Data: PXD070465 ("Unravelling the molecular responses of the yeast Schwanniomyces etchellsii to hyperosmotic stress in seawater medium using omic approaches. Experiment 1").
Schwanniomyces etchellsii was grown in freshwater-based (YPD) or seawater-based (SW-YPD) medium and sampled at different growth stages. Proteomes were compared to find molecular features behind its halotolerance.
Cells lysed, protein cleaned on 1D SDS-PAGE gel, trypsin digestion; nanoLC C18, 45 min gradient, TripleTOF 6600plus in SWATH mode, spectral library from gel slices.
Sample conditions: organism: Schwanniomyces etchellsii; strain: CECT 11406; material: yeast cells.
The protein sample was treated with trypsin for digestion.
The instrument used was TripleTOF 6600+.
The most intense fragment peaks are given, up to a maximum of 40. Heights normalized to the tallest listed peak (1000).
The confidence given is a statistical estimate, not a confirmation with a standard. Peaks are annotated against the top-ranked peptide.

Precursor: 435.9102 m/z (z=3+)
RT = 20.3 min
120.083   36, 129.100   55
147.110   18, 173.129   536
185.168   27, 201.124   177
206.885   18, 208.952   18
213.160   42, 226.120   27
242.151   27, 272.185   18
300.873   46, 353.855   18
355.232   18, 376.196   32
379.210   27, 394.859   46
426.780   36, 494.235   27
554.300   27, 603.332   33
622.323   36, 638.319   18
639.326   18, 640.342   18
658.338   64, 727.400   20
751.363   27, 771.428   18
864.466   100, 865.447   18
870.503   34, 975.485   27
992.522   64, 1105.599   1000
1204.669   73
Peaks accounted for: 120.083: imm F, 173.129: a2, 201.124: b2, 213.160: internal VL, 242.151: internal LQ, 355.232: internal LQI, 376.196: y6^2, 379.210: y3, 494.235: y4, 622.323: y5, 751.363: y6, 864.466: y7, 975.485: y8-NH3, 992.522: y8, 1105.599: y9, 1204.669: y10
Call: TVLQIEKDFGR - 99%
Modified residues: none
Formula: C58H96N16O18
Theoretical neutral mass: 1304.7089 Da
Precursor error: -0.1 ppm
Matched intensity: 79%
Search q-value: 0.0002